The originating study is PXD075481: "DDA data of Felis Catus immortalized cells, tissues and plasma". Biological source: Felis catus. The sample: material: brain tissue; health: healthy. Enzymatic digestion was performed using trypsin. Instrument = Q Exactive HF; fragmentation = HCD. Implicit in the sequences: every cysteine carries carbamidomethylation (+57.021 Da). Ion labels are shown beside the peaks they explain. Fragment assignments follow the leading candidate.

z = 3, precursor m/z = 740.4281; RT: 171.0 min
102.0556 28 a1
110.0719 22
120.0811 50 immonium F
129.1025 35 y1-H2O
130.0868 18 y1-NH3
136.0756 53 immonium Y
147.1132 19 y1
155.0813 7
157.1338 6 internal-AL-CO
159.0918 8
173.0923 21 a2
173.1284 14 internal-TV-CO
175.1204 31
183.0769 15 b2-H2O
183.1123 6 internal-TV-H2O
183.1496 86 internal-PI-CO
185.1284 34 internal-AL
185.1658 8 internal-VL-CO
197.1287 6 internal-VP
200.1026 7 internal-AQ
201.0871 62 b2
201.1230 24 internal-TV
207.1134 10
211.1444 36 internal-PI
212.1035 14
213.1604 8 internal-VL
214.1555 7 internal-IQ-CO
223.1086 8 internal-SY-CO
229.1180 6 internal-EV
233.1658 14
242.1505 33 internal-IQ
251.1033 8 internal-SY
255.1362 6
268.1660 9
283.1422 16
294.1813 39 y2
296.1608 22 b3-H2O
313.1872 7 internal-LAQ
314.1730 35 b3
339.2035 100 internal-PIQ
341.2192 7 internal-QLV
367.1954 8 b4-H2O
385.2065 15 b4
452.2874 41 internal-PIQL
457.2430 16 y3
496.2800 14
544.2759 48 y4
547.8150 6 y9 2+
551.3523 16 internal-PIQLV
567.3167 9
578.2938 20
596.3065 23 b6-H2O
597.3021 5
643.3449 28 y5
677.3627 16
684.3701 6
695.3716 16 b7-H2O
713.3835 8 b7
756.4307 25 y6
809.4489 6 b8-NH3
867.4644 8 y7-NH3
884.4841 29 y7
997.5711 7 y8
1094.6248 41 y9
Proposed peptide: EALAQTVLAEVPIQLVSYFK
ID confidence: very high, 99%
Formula: C104H167N23O30; Theoretical neutral mass: 2218.2249 Da; Precursor error: +16.9 ppm; Intensity explained: 85%; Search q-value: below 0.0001; From protein: C2 domain-containing protein (CPNE1, A0ABI7ZVQ2); Residues: 576-595; Taxon: Felis catus; Precursor neutral mass: 2218.262 Da